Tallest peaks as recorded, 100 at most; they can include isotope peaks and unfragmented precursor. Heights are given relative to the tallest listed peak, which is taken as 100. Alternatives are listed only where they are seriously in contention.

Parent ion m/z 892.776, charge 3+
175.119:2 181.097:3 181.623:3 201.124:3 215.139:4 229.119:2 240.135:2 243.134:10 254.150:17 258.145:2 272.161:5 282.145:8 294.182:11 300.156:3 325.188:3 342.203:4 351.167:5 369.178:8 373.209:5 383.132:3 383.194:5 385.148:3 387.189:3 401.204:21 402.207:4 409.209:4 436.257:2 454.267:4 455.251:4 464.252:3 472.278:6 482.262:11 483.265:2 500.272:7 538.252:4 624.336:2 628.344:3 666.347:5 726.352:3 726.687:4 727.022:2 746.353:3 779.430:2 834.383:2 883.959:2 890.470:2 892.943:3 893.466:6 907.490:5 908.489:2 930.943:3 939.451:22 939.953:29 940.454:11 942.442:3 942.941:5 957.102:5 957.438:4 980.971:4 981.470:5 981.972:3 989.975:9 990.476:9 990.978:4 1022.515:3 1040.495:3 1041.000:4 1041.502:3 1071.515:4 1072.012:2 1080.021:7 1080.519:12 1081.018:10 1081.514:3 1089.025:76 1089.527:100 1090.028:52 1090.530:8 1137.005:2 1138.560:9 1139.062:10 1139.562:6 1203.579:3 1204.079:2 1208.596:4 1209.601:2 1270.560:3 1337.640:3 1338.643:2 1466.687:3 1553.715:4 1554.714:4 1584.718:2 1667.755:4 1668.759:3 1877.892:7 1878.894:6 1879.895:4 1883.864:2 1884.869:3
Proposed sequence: GTIEVPTTPLNSEEWDQLKEDFK (0.99)
PTMs: none
Chemical formula: C119H182N28O42
Bond coverage: 18 of 22
Observed mass: 2675.306 Da
Residues the ladder does not order: G1-I3, P9-L10, F22-K23
Peaks accounted for: y2 294.182, y3 409.209, y4 538.252, y5 666.347, y6 779.430, y7 907.490, y8 1022.515, y9 1208.596, y10 1337.640, y11 1466.687, y12 1553.715, y13 1667.755, y13^2 834.383, y15 1877.892, y15^2 939.451, y16^2 989.975, y17^2 1040.495, y18^2 1089.025, y19^2 1138.560, b3 272.161, b4 401.204, b5 500.272, y7-17 890.470, y15-17^2 930.943, y16-18^2 980.971, y16-17^2 981.470, y18-18^2 1080.021, y18-17^2 1080.519, b3-18 254.150, b4-18 383.194, b5-18 482.262, a4 373.209, a5 472.278, internal EV-28 201.124, internal TI 215.139, internal EV 229.119, internal KE-18 240.135, internal IE 243.134, internal KE 258.145, internal PTT-18 282.145, internal PTT 300.156, internal PLN 325.188, internal IEV 342.203, internal PTTPLN 624.336, b4 13C 402.207, b5-18 13C 483.265, y7 13C 908.489, y15^2 13C 939.953, y15^2 13C2 940.454, y16-17^2 13C 981.972, y16^2 13C 990.476, y16^2 13C2 990.978, y17^2 13C 1041.000, y17^2 13C2 1041.502, y18-17^2 13C 1081.018, y18-17^2 13C2 1081.514, y18^2 13C 1089.527, y18^2 13C2 1090.028, y18^2 13C3 1090.530, y19^2 13C 1139.062, y19^2 13C2 1139.562, y9 13C 1209.601, y10 13C 1338.643, y12 13C 1554.714, y13 13C 1668.759, y15 13C 1878.894, y15 13C2 1879.895

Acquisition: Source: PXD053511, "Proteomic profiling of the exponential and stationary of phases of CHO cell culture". organism=Cricetulus griseus. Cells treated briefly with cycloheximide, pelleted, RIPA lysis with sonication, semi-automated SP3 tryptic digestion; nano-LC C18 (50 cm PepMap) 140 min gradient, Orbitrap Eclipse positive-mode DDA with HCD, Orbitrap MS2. Proteins were digested with trypsin. The mass spectrometer used was Orbitrap Eclipse, with HCD as the fragmentation method.